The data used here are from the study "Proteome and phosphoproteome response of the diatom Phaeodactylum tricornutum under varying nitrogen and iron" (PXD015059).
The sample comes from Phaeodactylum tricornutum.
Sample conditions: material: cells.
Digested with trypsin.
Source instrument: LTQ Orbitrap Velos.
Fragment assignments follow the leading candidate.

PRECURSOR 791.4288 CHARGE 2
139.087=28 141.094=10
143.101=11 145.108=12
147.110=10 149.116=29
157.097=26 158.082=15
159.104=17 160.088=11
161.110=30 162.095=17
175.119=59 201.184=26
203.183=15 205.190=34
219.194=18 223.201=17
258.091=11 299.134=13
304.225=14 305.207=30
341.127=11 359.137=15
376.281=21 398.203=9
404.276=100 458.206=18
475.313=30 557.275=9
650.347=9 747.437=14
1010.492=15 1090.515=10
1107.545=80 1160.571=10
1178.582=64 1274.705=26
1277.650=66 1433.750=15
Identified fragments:
y1 175.119
internal PGC 258.091
internal PGCT 359.137
a1 376.281
b1 404.276
internal PGCTV 458.206
b2 475.313
internal PGCTVV 557.275
y6 650.347
y10 1010.492
y11-NH3 1090.515
y11 1107.545
y12-H2O 1160.571
y12 1178.582
Match: (itraq8)-VAPGCTVVSTSTR
Posterior probability: 85%
Chemical formula: C59[13C]7H116N19[15N]O22S; Error: -4.3 ppm; Backbone bonds with an ion: 5 of 12; Residues whose order the peaks leave open: G4-V7, V8-T12